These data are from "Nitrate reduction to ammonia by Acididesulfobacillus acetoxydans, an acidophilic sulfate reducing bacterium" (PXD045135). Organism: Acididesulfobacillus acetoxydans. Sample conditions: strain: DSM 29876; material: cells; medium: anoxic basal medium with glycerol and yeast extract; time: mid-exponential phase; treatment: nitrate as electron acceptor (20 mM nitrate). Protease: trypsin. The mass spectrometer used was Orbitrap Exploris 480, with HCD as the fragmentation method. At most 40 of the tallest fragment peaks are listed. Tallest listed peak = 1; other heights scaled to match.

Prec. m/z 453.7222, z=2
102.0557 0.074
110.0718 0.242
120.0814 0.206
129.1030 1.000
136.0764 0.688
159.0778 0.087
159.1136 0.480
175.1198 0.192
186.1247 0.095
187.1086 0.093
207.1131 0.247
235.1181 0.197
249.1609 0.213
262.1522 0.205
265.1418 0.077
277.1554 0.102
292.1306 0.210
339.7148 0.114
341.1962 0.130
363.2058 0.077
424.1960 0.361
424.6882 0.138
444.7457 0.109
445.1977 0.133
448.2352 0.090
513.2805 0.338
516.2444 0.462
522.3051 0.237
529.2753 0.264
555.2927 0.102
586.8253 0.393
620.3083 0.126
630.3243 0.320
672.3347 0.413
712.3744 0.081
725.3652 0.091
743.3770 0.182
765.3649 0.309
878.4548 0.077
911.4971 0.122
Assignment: YAGVPEDR - firm, 99%
PTMs: none | Formula: C39H59N11O14 | Precursor error: +6.1 ppm | Matched intensity: 28% | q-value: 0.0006 | Source protein: Lipid II isoglutaminyl synthase (glutamine-hydrolyzing) subunit MurT (murT, A0A8S0VWB9) | Protein positions: 416-423 | Precursor neutral mass: 905.430 Da
Labelled peaks: 136.0764 -> Y immonium | 516.2444 -> y4 | 672.3347 -> y6 | 207.1131 -> a2 | 292.1306 -> b3 | 175.1198 -> y1 | 743.3770 -> y7 | 725.3652 -> y7-18 | 102.0557 -> E immonium